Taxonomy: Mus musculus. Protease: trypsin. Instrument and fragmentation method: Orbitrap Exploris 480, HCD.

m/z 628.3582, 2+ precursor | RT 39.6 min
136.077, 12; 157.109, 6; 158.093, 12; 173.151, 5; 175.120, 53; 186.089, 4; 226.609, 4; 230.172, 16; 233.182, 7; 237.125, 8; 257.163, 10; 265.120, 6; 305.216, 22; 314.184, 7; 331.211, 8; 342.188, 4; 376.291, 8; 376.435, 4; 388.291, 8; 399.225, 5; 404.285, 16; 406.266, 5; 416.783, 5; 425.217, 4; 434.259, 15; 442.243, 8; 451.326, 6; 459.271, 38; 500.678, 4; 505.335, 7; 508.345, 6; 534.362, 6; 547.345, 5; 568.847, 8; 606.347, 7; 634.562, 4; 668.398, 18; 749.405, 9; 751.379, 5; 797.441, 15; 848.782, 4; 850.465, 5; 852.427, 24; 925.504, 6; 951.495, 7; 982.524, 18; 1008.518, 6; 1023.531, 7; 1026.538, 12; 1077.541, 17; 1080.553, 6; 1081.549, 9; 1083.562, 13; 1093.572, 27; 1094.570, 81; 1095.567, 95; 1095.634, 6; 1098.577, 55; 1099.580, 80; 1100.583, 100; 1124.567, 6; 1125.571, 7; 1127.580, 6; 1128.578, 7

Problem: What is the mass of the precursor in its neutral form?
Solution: Mass (neutral) 1254.702 Da, computed as (m/z − 1.00728) × 2.

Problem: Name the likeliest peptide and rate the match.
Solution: [TMTpro]-VTYEQGVR (confidence 0.99)

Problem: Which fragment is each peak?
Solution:
* 136.077 = imm. Y
* 157.109 = y1-H2O
* 158.093 = y1-NH3
* 175.120 = y1
* 257.163 = y2-NH3
* 305.216 = whole tag
* 314.184 = y3-NH3
* 331.211 = y3
* 376.291 = a1
* 404.285 = b1
* 442.243 = y4-NH3
* 459.271 = y4
* 505.335 = b2
* 668.398 = b3
* 751.379 = y6
* 797.441 = b4
* 852.427 = y7
* 925.504 = b5
* 982.524 = b6

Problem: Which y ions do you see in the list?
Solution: y1, y3, y4, y6 and y7.

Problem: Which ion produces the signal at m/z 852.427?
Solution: That peak, m/z 852.427, is y7: the last 7 residues (TYEQGVR), charge 1+.